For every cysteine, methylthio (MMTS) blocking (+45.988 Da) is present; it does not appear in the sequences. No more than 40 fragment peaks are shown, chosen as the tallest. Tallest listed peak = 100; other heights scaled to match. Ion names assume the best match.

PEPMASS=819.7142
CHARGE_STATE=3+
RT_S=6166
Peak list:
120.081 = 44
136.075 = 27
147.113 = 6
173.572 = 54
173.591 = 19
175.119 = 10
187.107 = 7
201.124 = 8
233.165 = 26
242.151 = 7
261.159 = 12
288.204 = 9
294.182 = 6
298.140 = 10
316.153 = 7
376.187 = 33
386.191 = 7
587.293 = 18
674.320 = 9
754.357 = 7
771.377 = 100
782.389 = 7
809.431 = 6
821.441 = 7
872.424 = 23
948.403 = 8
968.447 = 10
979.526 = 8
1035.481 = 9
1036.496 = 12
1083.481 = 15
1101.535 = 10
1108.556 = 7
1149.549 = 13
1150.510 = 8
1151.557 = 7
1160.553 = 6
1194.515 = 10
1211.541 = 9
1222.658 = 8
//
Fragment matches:
120.081,imm(F)
136.075,imm(Y)
175.119,y1
233.165,a2
261.159,b2
376.187,b3
386.191,y7^2
587.293,y5
674.320,y6
754.357,y7-NH3
771.377,y7
872.424,y8
1035.481,y9
1149.549,y10
Peptide: FIDVPTLCEMLNYTPSPSNNR [90%]
Mods: only the fixed ones; Formula: C106H165N27O34S3; Precursor error: +1.4 ppm; Source protein: Mannose-6-phosphate isomerase (Mpi, Q924M7); Protein's organism: Mus musculus; Stretches of unproven order: F1-I2, V4-L11, P17-N20

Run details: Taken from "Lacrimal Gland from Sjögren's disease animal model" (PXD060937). The sample was prepared from Mus musculus. The sample: material: lacrimal gland; strain: BALB/c; health: healthy control; time: 38 weeks of age; extract: urea lysate, S-Trap tryptic digest. Digestion was done with trypsin. Instrument: Orbitrap Fusion ETD; fragmentation: HCD.